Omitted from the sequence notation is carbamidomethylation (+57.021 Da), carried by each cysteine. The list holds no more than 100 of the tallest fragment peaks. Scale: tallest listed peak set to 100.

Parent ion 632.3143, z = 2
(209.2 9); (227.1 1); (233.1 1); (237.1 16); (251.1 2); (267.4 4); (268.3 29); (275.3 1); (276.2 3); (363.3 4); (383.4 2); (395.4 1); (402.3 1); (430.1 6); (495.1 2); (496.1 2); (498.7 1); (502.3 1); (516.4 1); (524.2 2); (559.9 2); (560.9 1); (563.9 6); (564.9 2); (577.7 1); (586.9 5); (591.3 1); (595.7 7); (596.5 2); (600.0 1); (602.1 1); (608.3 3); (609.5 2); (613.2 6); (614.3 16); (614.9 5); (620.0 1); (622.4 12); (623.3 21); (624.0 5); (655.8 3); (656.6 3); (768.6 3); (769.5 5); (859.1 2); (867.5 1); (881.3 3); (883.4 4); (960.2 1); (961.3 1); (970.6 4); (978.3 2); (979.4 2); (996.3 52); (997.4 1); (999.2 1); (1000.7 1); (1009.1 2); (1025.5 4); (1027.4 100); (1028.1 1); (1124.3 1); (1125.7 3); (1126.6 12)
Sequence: HVGSNLCLDSR(+6.02)
Reliability: confident
Mods: a heavy SILAC label on R11; Molecular formula: C44[13C]6H84N18O18S; Calculated mass: 1262.6133 Da; Precursor error: +0.6 ppm; Backbone bonds with an ion: 8 of 10; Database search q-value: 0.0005; Observed mass: 1262.614 Da
Annotation:
m/z 209.2: a(2)
m/z 237.1: b(2)
m/z 268.3: y(2)
m/z 276.2: b(3)-H2O
m/z 363.3: b(4)-H2O
m/z 563.9: y(10)++
m/z 608.3: b(6)
m/z 623.3: prec-H2O++
m/z 769.5: y(6)
m/z 881.3: b(8)
m/z 883.4: y(7)
m/z 970.6: y(8)
m/z 978.3: b(9)-H2O
m/z 996.3: b(9)
m/z 997.4: b(9) iso1
m/z 1027.4: y(9)
m/z 1126.6: y(10)

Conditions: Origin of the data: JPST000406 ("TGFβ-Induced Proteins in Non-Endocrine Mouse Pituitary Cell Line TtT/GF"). Sample origin: Mus musculus. Experimental condition: strain: TtT/GF; material: cultured cells; silac mix: vehicle (light) and TGFβ (heavy); fraction: fraction 12. The proteins were cleaved with trypsin. Which instrument? LTQ Orbitrap. MS2 resolution: low (0.5 m/z tolerance).